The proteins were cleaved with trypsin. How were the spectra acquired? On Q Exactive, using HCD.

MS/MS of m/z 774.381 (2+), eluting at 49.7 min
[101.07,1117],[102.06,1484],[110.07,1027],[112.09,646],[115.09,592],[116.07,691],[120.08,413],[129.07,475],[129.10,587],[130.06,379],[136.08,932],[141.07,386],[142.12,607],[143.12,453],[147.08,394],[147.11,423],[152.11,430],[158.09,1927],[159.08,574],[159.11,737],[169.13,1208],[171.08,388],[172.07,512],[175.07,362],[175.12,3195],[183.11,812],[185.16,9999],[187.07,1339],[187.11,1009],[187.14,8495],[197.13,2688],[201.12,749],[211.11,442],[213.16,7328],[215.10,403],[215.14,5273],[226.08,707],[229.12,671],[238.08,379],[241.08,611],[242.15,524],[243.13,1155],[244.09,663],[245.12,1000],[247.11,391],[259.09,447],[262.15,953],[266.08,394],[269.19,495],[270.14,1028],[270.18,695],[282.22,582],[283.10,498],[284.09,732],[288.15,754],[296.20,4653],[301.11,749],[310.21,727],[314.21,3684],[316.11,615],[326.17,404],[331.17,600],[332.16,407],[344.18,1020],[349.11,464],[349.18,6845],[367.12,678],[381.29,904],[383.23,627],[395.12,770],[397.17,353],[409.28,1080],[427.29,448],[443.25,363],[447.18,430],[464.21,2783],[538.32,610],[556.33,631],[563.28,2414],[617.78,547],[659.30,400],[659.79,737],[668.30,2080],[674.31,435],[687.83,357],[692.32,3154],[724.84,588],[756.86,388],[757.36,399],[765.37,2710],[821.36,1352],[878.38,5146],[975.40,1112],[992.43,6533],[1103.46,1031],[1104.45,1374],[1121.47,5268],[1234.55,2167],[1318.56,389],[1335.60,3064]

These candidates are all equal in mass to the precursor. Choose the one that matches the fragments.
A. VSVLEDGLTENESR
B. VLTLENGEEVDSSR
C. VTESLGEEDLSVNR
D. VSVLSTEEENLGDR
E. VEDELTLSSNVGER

Choose B, VLTLENGEEVDSSR.

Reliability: 99%
Marked peaks:
- 175.12: y1
- 262.15: y2
- 349.18: y3
- 464.21: y4
- 563.28: y5
- 692.32: y6
- 821.36: y7
- 878.38: y8
- 992.43: y9
- 1121.47: y10
- 1234.55: y11
- 617.78: y11^2+
- 1335.60: y12
- 668.30: y12^2+
- 724.84: y13^2+
- 213.16: b2
- 314.21: b3
- 427.29: b4
- 556.33: b5
- 158.09: y1-NH3
- 245.12: y2-NH3
- 331.17: y3-H2O
- 332.16: y3-NH3
- 447.18: y4-NH3
- 674.31: y6-H2O
- 975.40: y9-NH3
- 1103.46: y10-H2O
- 1104.45: y10-NH3
- 1318.56: y12-NH3
- 659.30: y12-H2O^2+
- 659.79: y12-NH3^2+
- 296.20: b3-H2O
- 409.28: b4-H2O
- 538.32: b5-H2O
- 185.16: a2
- 765.37: p-H2O^2+
- 147.08: int(SS-CO)
- 159.08: int(GE-CO)
- 172.07: int(NG)
- 175.07: int(SS)
- 187.07: int(GE)
- 187.11: int(VD-CO)
- 187.14: int(LT-CO)
- 197.13: int(LT-H2O)
- 201.12: int(EV-CO)
- 211.11: int(EV-H2O)
- 215.10: int(VD)
- 215.14: int(LT)
- 226.08: int(EN-H2O)
- 229.12: int(EV)
- 241.08: int(EE-H2O)
- 243.13: int(LE)
- 244.09: int(EN)
- 259.09: int(EE)
- 283.10: int(ENG-H2O)
- 301.11: int(ENG)
- 316.11: int(GEE)
- 326.17: int(TLE-H2O)
- 344.18: int(TLE)
- 102.06: Imm-E
- 112.09: Imm-R-NH3